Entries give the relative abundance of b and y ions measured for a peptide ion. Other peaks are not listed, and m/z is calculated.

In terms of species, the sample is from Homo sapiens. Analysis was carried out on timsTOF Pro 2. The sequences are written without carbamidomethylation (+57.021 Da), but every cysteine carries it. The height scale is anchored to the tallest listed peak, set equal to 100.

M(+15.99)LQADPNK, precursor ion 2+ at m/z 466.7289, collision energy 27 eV
261.127=34 (b2)
358.208=100 (y3)
389.185=26 (b3)
460.222=20 (b4)
473.235=23 (y4)
544.273=27 (y5)
575.249=38 (b5)
672.302=13 (b6)
672.331=25 (y6)
785.415=8 (y7)

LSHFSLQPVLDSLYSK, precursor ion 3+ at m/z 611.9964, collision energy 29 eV
338.182=27 (b3)
397.208=22 (y3)
407.216=42 (b7++)
455.743=100 (b8++)
485.251=41 (b4)
505.277=16 (b9++)
510.292=25 (y4)
511.282=33 (y9++)
572.283=50 (b5)
597.324=40 (y5)
685.367=55 (b6)
712.351=34 (y6)
813.425=27 (b7)
825.435=87 (y7)
924.504=42 (y8)
1009.547=8 (b9)
1021.556=29 (y9)

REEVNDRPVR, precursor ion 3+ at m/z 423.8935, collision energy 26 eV
264.174=40 (y4++)
274.187=7 (y2)
286.151=28 (b2)
321.688=37 (y5++)
371.240=100 (y3)
372.170=13 (b6++)
378.709=27 (y6++)
415.194=96 (b3)
428.243=27 (y7++)
450.220=16 (b7++)
492.765=38 (y8++)
498.746=38 (b8++)
514.262=25 (b4)
527.341=15 (y4)
548.281=25 (b9++)
557.286=40 (y9++)
628.305=41 (b5)
743.332=14 (b6)

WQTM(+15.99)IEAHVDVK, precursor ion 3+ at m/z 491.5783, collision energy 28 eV
246.181=85 (y2)
299.171=32 (y5++)
315.145=50 (b2)
334.690=36 (y6++)
361.208=100 (y3)
399.211=27 (y7++)
416.193=49 (b3)
455.753=21 (y8++)
460.277=64 (y4)
507.229=45 (b8++)
529.271=28 (y9++)
563.228=18 (b4)
579.795=36 (y10++)
597.336=58 (y5)
614.277=43 (b10++)
643.824=26 (y11++)
668.373=38 (y6)
676.312=16 (b5)
797.415=49 (y7)
876.392=7 (b7)
910.499=43 (y8)
1057.535=8 (y9)

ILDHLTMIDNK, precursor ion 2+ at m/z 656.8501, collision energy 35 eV
227.175=23 (b2)
261.156=31 (y2)
376.183=35 (y3)
479.261=59 (b4)
489.267=21 (y4)
592.345=100 (b5)
620.307=13 (y5)
693.393=17 (b6)
721.355=44 (y6)
824.433=22 (b7)
834.439=5 (y7)
937.518=6 (b8)
971.498=6 (y8)
1052.544=6 (b9)
1086.525=5 (y9)
1166.587=5 (b10)

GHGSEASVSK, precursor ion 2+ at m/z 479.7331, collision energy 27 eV
234.145=100 (y2)
252.109=23 (b3)
468.184=45 (b5)
491.282=19 (y5)
539.221=32 (b6)
620.325=26 (y6)
626.253=67 (b7)
707.357=19 (y7)
725.321=37 (b8)
764.378=35 (y8)

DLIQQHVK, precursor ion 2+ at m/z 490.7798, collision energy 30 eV
246.181=48 (y2)
342.202=26 (b3)
383.240=100 (y3)
470.261=13 (b4)
511.299=11 (y4)
598.320=10 (b5)
639.357=45 (y5)
752.441=50 (y6)
834.447=23 (b7)

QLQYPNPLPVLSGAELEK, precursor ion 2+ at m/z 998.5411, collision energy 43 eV
242.150=34 (b2)
370.208=100 (b3)
533.272=80 (b4)
733.373=41 (y7)
744.367=16 (b6)
954.504=46 (b8)

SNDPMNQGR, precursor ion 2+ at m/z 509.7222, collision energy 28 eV
202.082=22 (b2)
317.109=42 (b3)
360.199=31 (y3)
414.162=32 (b4)
474.242=51 (y4)
545.202=27 (b5)
605.282=68 (y5)
702.335=100 (y6)
787.304=15 (b7)
817.362=35 (y7)

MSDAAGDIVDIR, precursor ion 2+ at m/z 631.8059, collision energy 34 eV
219.080=36 (b2)
288.203=58 (y2)
334.107=100 (b3)
403.230=36 (y3)
405.144=52 (b4)
476.181=43 (b5)
502.298=20 (y4)
615.382=73 (y5)
730.409=46 (y6)
787.431=93 (y7)
858.468=55 (y8)
929.505=32 (y9)
1044.532=38 (y10)
1131.564=36 (y11)

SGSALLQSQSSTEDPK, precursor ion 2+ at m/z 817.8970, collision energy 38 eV
232.093=20 (b3)
244.166=35 (y2)
303.130=33 (b4)
359.193=51 (y3)
416.214=85 (b5)
488.235=53 (y4)
529.298=100 (b6)
589.283=61 (y5)
657.357=56 (b7)
676.315=48 (y6)
744.389=11 (b8)
763.347=40 (y7)
872.447=39 (b9)
891.405=34 (y8)
959.479=38 (b10)
978.437=48 (y9)
1106.496=25 (y10)
1219.580=9 (y11)
1276.602=35 (b13)
1332.664=10 (y12)

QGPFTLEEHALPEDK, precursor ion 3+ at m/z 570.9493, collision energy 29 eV
262.140=42 (y2)
405.211=28 (y7++)
469.733=32 (y8++)
488.235=100 (y4)
531.256=15 (b5)
534.254=26 (y9++)
590.796=36 (y10++)
601.319=20 (y5)
641.320=36 (y11++)
672.356=24 (y6)
714.854=23 (y12++)
763.380=29 (y13++)
773.383=11 (b7)
782.868=24 (b14++)
791.891=17 (y14++)
809.415=12 (y7)
938.458=11 (y8)
1039.484=5 (b9)
1067.500=28 (y9)

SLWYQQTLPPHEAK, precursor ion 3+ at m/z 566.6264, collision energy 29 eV
339.682=39 (y6++)
347.193=42 (y3)
387.203=32 (b3)
484.251=55 (y4)
550.266=32 (b4)
574.807=15 (y10++)
581.304=38 (y5)
656.338=7 (y11++)
678.357=100 (y6)
740.865=27 (b12++)
749.378=7 (y12++)
776.383=35 (b13++)
791.441=57 (y7)
892.489=28 (y8)
1020.547=28 (y9)